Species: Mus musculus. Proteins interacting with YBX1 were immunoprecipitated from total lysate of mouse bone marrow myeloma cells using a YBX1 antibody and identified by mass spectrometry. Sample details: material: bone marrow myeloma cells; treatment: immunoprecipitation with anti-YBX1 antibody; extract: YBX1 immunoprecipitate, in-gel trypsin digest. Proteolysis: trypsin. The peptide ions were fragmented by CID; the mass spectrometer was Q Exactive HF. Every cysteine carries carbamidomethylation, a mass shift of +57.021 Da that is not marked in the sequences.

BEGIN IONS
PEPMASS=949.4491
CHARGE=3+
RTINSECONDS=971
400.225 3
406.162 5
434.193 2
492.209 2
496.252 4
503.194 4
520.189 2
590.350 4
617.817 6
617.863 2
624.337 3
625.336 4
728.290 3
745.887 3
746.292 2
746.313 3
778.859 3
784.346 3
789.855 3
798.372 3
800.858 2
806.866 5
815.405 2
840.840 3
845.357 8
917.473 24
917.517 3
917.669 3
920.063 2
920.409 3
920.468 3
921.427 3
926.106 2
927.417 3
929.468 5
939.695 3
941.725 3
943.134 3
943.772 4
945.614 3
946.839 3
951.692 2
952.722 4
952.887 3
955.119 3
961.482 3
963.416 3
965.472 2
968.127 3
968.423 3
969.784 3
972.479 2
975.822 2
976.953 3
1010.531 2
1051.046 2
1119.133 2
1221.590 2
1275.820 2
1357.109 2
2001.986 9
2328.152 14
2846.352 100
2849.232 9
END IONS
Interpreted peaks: 400.23 = y3+ +PQR, 625.34 = y5+ +PQ, 617.82 = y10++, 745.89 = y12++ +QQ, 2001.99 = y16+, 1051.05 = y17++ +V, 406.16 = b3+ +EFE, 746.29 = b6+ +NPE, 845.36 = b7+ +V, 806.87 = b13++, 728.29 = b6-H2O+, 943.77 = precursor-NH3+++, 2846.35 = precursor+
Candidates:
1) EFENPEVPREEQQPQQQQPQPQR - 90%
PTMs: none
Elemental formula: C120H184N38O43
Explained intensity: 46%
Protein: Double-strand-break repair protein rad21 homolog (Rad21, Q61550)
Organism: Mus musculus
Order not shown by the fragments: E1-E3, N4-E6, P8-E11, P14-Q18, P19-Q20, P21-R23